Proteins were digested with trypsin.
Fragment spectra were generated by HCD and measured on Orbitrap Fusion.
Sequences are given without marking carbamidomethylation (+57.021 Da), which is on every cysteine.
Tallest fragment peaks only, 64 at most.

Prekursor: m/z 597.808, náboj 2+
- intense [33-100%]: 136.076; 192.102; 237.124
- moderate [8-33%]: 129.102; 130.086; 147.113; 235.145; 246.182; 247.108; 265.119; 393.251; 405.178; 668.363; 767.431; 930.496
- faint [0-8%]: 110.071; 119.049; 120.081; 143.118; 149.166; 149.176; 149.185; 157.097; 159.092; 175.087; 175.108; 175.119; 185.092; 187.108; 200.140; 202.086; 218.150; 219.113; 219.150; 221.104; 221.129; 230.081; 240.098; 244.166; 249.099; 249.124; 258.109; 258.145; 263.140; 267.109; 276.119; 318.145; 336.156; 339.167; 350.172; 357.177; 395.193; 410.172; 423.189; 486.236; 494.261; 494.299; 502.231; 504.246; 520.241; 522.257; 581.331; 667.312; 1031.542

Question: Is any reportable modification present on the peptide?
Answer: No.

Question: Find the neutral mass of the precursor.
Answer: Subtract 1.00728 from the m/z and multiply the result by 2: 1193.601 Da.

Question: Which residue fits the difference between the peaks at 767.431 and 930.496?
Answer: A residue mass of 163.063, that of tyrosine (Y), matches the observed gap of 163.065.

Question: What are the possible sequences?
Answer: YTYVSSTFVK, 0.99

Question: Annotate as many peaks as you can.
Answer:
120.081  immonium F
129.102  y1-H2O
130.086  y1-NH3
136.076  immonium Y
147.113  y1
187.108  int VS
221.129  int TF-CO
235.145  int YV-CO
237.124  a2
246.182  y2
247.108  b2-H2O
249.124  int TF
258.109  int SST-H2O
263.140  int YV
265.119  b2
276.119  int SST
318.145  int STF-H2O
336.156  int STF
350.172  int YVS
393.251  y3
410.172  b3-H2O
423.189  int SSTF
494.299  y4
581.331  y5
668.363  y6
767.431  y7
930.496  y8
1031.542  y9

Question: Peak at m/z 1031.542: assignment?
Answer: m/z 1031.542 = y9; the last 9 residues (TYVSSTFVK), charge 1+.

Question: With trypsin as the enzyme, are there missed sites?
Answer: No missed cleavages.